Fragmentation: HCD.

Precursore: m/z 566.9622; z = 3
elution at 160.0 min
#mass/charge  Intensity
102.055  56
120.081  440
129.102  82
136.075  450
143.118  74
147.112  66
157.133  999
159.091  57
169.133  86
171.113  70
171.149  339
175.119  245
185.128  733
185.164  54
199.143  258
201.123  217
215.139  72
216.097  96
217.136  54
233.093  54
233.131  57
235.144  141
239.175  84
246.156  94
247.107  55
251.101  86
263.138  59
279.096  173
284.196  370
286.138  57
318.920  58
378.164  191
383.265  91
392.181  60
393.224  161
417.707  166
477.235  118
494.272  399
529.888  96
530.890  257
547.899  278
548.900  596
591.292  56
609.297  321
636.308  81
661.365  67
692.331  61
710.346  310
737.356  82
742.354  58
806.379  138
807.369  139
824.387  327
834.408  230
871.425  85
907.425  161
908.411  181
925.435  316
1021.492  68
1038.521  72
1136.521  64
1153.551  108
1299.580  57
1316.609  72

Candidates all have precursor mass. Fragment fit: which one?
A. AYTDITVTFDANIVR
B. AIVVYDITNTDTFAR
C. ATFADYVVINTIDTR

The answer is B, AIVVYDITNTDTFAR. How many b and y ions match? 1 for A, 14 for B and 1 for C.

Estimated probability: 99%
Explained peaks: 157.133 a(2), 185.128 b(2), 136.075 imm(Y), 120.081 imm(F), 494.272 y(4), 284.196 b(3), 171.149 int. VV-CO, 824.387 y(7), 609.297 y(5), 925.435 y(8), 710.346 y(6), 199.143 int. VV, 175.119 y(1), 378.164 int. VYD, 908.411 y(8)-NH3, 279.096 int. YD, 393.224 y(3), 907.425 y(8)-H2O, 235.144 int. VY-CO, 807.369 y(7)-NH3, 806.379 y(7)-H2O, 477.235 int. VVYD, 1153.551 y(10), 216.097 int. TN, 246.156 y(2), 383.265 b(4), 251.101 int. YD-CO, 1038.521 y(9), 1316.609 y(11), 215.139 int. IT, 1021.492 y(9)-NH3, 1136.521 y(10)-NH3, 692.331 y(6)-H2O, 392.181 int. YDI, 263.138 int. VY, 1299.580 y(11)-NH3, 591.292 y(5)-H2O